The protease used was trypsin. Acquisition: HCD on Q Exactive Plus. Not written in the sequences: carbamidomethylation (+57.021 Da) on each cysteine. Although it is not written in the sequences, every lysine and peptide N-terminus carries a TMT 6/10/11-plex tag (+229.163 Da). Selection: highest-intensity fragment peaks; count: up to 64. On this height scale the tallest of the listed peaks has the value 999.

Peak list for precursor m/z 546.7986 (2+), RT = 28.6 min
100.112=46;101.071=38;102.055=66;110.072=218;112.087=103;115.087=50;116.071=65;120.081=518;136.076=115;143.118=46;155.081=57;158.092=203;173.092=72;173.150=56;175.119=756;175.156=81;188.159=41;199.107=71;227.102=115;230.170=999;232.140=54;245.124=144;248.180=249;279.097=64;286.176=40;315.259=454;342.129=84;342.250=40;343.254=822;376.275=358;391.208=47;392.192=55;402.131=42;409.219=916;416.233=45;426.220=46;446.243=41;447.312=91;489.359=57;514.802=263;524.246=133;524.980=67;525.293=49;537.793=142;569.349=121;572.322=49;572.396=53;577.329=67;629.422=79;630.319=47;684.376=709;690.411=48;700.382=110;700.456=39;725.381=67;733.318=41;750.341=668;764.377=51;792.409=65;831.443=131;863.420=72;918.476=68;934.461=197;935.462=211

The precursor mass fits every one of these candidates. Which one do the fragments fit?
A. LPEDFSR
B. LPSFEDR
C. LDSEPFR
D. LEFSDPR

A fits best. How many b and y ions match? 9 for A, 4 for B, 4 for C and 4 for D.

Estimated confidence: 95%
Peak annotations: [(230.170, "tag ion"), (409.219, "y3"), (343.254, "b1"), (175.119, "y1"), (684.376, "b4"), (750.341, "y6"), (120.081, "Imm-F"), (315.259, "a1"), (158.092, "y1-NH3"), (245.124, "y2-NH3"), (537.793, "prec-H2O 2+"), (524.246, "y4"), (831.443, "b5"), (569.349, "b3"), (227.102, "int PE"), (112.087, "Imm-R-NH3"), (342.129, "int PED"), (199.107, "int PE-CO"), (918.476, "b6"), (102.055, "Imm-E"), (392.192, "y3-NH3"), (391.208, "y3-H2O"), (733.318, "y6-NH3")]